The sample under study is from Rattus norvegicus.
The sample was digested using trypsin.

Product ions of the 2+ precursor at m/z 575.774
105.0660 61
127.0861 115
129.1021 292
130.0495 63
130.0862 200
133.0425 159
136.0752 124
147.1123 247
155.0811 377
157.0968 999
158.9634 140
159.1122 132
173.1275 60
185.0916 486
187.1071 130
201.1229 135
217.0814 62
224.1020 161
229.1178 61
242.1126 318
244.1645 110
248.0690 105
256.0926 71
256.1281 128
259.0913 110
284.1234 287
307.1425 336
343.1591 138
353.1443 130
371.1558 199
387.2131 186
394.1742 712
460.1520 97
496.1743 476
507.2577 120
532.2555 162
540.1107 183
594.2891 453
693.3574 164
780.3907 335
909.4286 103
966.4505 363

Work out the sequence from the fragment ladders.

From precursor m/z 575.774 and charge 2+, the neutral mass comes to 1149.533 Da.

In the y series, reading runs from the C-terminus and begins at water plus a proton (19.018):
y1 147.1123: +128.0945 = K
y2 307.1425: +160.0302 = C(+57.02)
y3 394.1742: +87.0317 = S
y4 507.2577: +113.0835 = L/I
y5 594.2891: +87.0314 = S
y6 693.3574: +99.0683 = V
y7 780.3907: +87.0333 = S
y8 909.4286: +129.0379 = E
y9 966.4505: +57.0219 = G
MH+ minus the last y ion: 184.09 = perhaps P + S (order unknown)

The b ladder begins at 1.007 (a proton) and is read from the N-terminus:
b2 185.0916: +184.0843 = perhaps P + S (order unknown)
b3 242.1126: +57.0210 = G
b4 371.1558: +129.0432 = E

Result: [184.0843 Da]GESVSLSC[+57.0215]K, incomplete where a mass is shown. Mass does not tell L from I, so L stands for either.

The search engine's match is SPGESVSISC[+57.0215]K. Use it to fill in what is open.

The gap of 184.0843 is SP, calculated 184.085.
Peptide mass: 1149.534 Da (calculated).

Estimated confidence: secure, 99%
Fragment annotation:
internal-PG-CO 127.0861
y1-H2O 129.1021
y1-NH3 130.0862
imm. C(cam) 133.0425
y1 147.1123
internal-PG 155.0811
a2 157.0968
internal-SV-CO 159.1122
internal-SI-CO 173.1275
b2 185.0916
internal-SV 187.1071
internal-SI 201.1229
internal-ES 217.0814
b3-H2O 224.1020
b3 242.1126
internal-SC[+57.0215] 248.0690
internal-PGE 284.1234
y2 307.1425
a4 343.1591
b4-H2O 353.1443
b4 371.1558
y3 394.1742
y4 507.2577
y10²⁺ 532.2555
y5 594.2891
y6 693.3574
y7 780.3907
y8 909.4286
y9 966.4505